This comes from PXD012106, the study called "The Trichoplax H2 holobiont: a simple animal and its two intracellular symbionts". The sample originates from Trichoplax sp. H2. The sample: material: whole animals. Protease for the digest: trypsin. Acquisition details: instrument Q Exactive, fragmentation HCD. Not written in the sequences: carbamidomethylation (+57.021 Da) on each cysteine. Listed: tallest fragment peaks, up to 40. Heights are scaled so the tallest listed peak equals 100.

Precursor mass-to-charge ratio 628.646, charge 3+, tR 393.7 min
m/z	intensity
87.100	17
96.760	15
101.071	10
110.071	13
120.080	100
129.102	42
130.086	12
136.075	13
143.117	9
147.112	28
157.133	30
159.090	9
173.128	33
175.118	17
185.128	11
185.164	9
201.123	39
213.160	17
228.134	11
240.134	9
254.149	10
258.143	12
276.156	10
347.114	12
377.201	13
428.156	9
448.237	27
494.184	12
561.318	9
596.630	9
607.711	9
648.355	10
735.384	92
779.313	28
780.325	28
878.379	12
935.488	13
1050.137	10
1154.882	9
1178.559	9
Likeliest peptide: LGDCWFVASLSSLATEK
How sure: 0.99
Alternative assignments: none found
Modified residues: only the fixed ones; Formula: C84H130N20O27S; Theoretical neutral mass: 1882.9135 Da; Matched intensity: 73%; Bond coverage: 10 of 16; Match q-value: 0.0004
Peak identities: 147.112 is y1; 276.156 is y2; 377.201 is y3; 448.237 is y4; 561.318 is y5; 648.355 is y6; 735.384 is y7; 935.488 is y9; 779.313 is b6; 878.379 is b7; 129.102 is y1-H2O; 130.086 is y1-NH3; 428.156 is b4-H2O; 143.117 is a2; 258.143 is a3; 157.133 is internal LA-CO; 173.128 is internal SL-CO; 185.128 is internal LA; 201.123 is internal SL; 347.114 is internal CW; 494.184 is internal CWF; 120.080 is imm F; 159.090 is imm W